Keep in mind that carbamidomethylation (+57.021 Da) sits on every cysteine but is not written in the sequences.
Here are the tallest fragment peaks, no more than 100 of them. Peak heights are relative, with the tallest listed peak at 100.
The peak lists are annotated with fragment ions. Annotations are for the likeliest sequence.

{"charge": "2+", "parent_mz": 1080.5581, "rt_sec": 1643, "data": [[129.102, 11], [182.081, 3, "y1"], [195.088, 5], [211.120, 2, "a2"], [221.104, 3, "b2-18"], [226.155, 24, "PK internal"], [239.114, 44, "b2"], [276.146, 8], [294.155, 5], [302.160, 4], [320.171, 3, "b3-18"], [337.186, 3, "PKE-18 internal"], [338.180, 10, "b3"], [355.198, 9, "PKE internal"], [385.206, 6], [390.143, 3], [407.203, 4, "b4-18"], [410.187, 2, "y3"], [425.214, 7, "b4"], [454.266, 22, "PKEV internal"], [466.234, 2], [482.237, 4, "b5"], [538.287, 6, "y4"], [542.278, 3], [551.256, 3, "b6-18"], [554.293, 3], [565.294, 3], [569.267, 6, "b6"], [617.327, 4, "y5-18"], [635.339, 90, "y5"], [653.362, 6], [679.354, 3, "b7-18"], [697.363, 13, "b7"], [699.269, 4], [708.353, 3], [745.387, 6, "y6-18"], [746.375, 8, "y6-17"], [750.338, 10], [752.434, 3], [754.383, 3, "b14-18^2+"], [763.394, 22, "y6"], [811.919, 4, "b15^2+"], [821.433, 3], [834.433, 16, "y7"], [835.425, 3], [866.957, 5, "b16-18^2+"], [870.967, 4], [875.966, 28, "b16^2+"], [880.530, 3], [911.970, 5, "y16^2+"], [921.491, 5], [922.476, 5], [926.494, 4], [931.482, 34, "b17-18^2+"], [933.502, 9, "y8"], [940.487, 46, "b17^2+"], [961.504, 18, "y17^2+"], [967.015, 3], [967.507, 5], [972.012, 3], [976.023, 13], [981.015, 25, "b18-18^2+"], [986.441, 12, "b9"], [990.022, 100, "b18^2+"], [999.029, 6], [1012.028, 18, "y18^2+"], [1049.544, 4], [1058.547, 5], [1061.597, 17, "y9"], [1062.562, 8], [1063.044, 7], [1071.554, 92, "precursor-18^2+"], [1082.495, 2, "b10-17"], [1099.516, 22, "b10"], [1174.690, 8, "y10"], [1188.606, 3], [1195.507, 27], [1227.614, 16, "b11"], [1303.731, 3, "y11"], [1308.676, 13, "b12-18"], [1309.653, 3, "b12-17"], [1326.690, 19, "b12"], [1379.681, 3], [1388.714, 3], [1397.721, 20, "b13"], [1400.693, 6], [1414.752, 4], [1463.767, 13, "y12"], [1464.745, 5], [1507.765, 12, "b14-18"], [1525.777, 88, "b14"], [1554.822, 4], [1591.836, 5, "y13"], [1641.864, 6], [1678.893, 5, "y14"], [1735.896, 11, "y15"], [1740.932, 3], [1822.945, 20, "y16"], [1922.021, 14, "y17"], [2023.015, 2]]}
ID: HTVSGSKCEIKVAQPKEVY - 99%
Calculated mass: 2159.1045 Da | Matched intensity: 82% | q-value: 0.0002 | Organism: Homo sapiens | Measured neutral mass: 2159.102 Da | Stretches of unproven order: none

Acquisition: The sample comes from Homo sapiens. Recorded for this sample: strain: HEK 293T; extract: chymotrypsin digest. For digestion, chymotrypsin was used. Acquisition: HCD on Q Exactive.